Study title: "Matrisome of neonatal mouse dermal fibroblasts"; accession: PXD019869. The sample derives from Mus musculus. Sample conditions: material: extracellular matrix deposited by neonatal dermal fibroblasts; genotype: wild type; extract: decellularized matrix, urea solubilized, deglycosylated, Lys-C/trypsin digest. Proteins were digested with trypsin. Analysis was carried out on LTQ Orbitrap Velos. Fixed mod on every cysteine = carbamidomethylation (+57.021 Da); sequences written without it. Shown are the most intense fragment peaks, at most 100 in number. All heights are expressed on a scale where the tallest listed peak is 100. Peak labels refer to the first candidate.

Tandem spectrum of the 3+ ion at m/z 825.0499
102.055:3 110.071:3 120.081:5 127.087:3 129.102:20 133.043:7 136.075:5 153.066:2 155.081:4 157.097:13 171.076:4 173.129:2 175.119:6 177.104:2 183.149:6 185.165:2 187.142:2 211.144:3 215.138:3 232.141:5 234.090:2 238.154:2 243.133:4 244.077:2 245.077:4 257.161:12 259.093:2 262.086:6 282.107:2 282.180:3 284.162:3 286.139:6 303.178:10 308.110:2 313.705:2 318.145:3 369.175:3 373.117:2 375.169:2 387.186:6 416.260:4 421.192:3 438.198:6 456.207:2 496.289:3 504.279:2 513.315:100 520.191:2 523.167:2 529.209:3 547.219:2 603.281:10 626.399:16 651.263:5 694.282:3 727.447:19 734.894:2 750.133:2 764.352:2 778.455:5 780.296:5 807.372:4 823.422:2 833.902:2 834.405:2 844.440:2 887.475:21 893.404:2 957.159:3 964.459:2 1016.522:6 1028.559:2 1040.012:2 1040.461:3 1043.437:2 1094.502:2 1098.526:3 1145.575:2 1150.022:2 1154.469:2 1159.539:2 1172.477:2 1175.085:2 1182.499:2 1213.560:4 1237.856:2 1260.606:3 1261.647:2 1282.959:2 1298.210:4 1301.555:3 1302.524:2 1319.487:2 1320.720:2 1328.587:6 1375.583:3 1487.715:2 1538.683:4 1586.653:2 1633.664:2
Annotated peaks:
m/z 175.119: y1+ +R
m/z 232.141: y2+ +G
m/z 303.178: y3+ +A
m/z 416.260: y4+ +I
m/z 513.315: y5+ +P
m/z 257.161: y5++
m/z 626.399: y6+ +L
m/z 313.705: y6++
m/z 727.447: y7+ +T
m/z 887.475: y8+ +C
m/z 1016.522: y9+ +E
m/z 1145.575: y10+ +E
m/z 1260.606: y11+ +D
m/z 1538.683: y13+ +YD
m/z 833.902: y14++ +K
m/z 1094.502: y18++
m/z 157.097: b1+ +(carb)-L
m/z 286.139: b2+ +E
m/z 387.186: b3+ +T
m/z 547.219: b4+ +C
m/z 694.282: b5+ +F
m/z 807.372: b6+ +L
m/z 1098.526: b8+ +KY
m/z 1213.560: b9+ +D
m/z 1328.587: b10+ +D
m/z 1586.653: b12+ +EE
m/z 1150.022: b19++
m/z 496.289: y5-NH3+
m/z 369.175: b3-H2O+
m/z 529.209: b4-H2O+
m/z 129.102: a1+
m/z 183.149: internal LP-CO
m/z 211.144: internal LP
m/z 215.138: internal TL
m/z 234.090: internal TC-CO
m/z 244.077: internal TC-H2O
m/z 245.077: internal DE
m/z 259.093: internal EE
m/z 262.086: internal TC
m/z 282.180: internal PIA
m/z 375.169: internal CTL
m/z 421.192: internal CFL
m/z 523.167: internal YDDE
m/z 102.055: imm. E
m/z 120.081: imm. F
m/z 133.043: imm. C(cam)
m/z 136.075: imm. Y
m/z 834.405: y14++ 13C
Best candidate: (carb)-LETCFLKYDDEECTLPIAGR
Match probability: 90%
Other contenders: -
Matched intensity: 71% | Cleavages seen: 19 of 19 | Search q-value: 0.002 | Organism: Mus musculus | Precursor neutral mass: 2472.128 Da | Stretches of unproven order: none